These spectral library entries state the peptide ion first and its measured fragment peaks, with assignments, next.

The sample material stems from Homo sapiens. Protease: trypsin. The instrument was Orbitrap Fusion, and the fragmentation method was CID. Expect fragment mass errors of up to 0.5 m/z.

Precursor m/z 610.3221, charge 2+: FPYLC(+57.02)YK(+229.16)
217.04 10 a2
230.10 4
233.03 4
245.04 8 b2
249.10 8
261.12 6
277.02 5
350.04 11
374.10 13
376.19 39 y1
408.13 17 b3
437.09 8
477.28 4
488.16 12 y5^2
493.18 17 a4
516.16 4
521.21 22 b4
522.23 3
531.41 3
536.73 53 y6^2
537.37 6
538.39 4
539.30 47 y2
541.11 3
551.80 6
588.22 6
589.25 4
592.24 8
600.24 4
601.37 25 prec-18^2
604.28 6
619.90 3
621.83 5
640.17 3
653.28 6 a5
657.25 3
671.21 4
678.56 7
681.22 11 b5
688.36 4
689.36 3
690.48 5
691.41 5
698.17 3
699.29 100 y3
700.36 8 y3 M+1
716.23 3
732.47 3
735.43 6
755.99 5
760.37 3
768.32 6
803.29 4
811.29 17
812.37 47 y4
813.38 5 y4 M+1
844.34 11 b6
975.47 26 y5
976.37 6 y5 M+1
1045.63 5
1062.61 6
1063.60 3
1064.52 6
1065.61 4
Match confidence: 99%

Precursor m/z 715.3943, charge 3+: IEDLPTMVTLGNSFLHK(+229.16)
215.17 2
243.06 3 b2
358.07 12 b3
359.07 2 b3 M+1
376.21 3 y1
443.16 7
444.28 3
471.15 7 b4
472.22 2 b4 M+1
488.33 2
489.25 2
514.49 1
516.49 4
558.85 2
568.45 2
576.20 2
590.68 1
596.41 3 y14^3
623.60 8 y9^2
624.33 2
659.15 2
668.21 1
673.12 11 y10^2
679.77 1
686.09 1
695.14 4
696.53 2
697.88 2
700.49 1
703.70 5
705.36 1
706.87 2
709.03 1
709.80 2
727.31 1
728.16 1
738.66 3 y11^2
740.81 1
748.07 1
772.21 1
789.13 4 y12^2
791.19 3
795.57 1
799.98 2
801.12 3
810.79 1
822.93 2
828.62 5
829.34 4
835.22 1
837.33 32 y13^2
838.01 100
852.00 3
860.55 1
885.20 4
886.28 2
894.38 9 y14^2
913.01 2
942.56 2
943.44 1
951.91 43 y15^2
952.82 6
1016.19 3 y16^2
1016.89 2
Match confidence: 99%

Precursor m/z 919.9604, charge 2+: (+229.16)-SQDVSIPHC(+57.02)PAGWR
317.09 2 b1
445.19 4 b2
559.32 3
560.20 46 b3
586.27 12 y5
587.28 3 y5 M+1
601.42 3
657.42 3
658.33 9
659.28 14 b4
728.27 8 b5-18 or y6-18
746.29 33 y6 or b5
747.29 4
813.26 3
822.23 2
831.49 8 a6
832.70 3
838.74 3
840.48 3
841.43 32 b6-18
842.40 3
853.54 3
854.67 5
859.43 49 b6
860.51 4 b6 M+1
865.99 22
874.27 3
883.11 4
883.92 3
887.89 4
890.06 6
898.32 4
901.46 5
902.49 3
904.86 4
910.83 8
911.47 6
914.09 3
952.69 2
980.36 100 y8
981.30 14 y8 M+1
1056.60 2
1065.43 2
1093.51 15 y9 or b8
1094.53 2
1147.24 3
1162.49 6 y10-18
1180.51 21 y10
1181.47 4 y10 M+1
1225.49 3
1253.53 5 b9
1279.56 52 y11
1280.54 8 y11 M+1
1300.44 2
1315.62 5
1394.57 8 y12
1443.64 4
1522.68 3 y13
1609.69 3
1664.67 6 b13
1681.73 6
1682.69 5
1683.62 3
1684.68 5
Match confidence: 99%

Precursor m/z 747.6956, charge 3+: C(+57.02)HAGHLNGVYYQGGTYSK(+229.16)
376.20 19 y1
463.30 67 y2
464.31 13 y2 M+1
473.83 9 b9^2
476.50 6
485.31 10 y7^2
555.57 21 b10^2
558.33 5
566.93 9 y8^2
626.34 45 y3
627.31 17 y3 M+1
637.01 29 b11^2
637.79 7
639.15 5
639.80 7
645.20 7
648.47 15 y9^2
692.44 5
701.07 100 b12^2
701.76 19
702.87 9
717.36 9 y11-18^2
721.20 5
726.48 6 y11^2
727.36 14 y4
728.29 8 y4 M+1
729.21 14 b13^2
729.93 42
732.06 7
735.74 19
736.34 52
741.94 45 prec-18^3
757.99 18 b14^2
758.87 6
784.43 15 y5
785.33 7 y5 M+1
791.28 5
799.57 27
800.26 9
808.61 51 b15^2
809.31 11
823.43 12 y6-18
824.42 7
829.60 6
841.41 44 y6
842.37 24 y6 M+1
843.19 5
868.20 5
876.15 5
881.19 44
881.88 17
890.10 61 b16^2
890.88 14
924.88 11 b17-17^2 or b17-18^2
933.66 26 b17^2
934.43 10
946.36 20 b9
947.37 12 b9 M+1
969.40 7 y7
972.78 8
1109.37 9 b10
1110.44 9
1272.52 5 b11
1273.49 7
Match confidence: 99%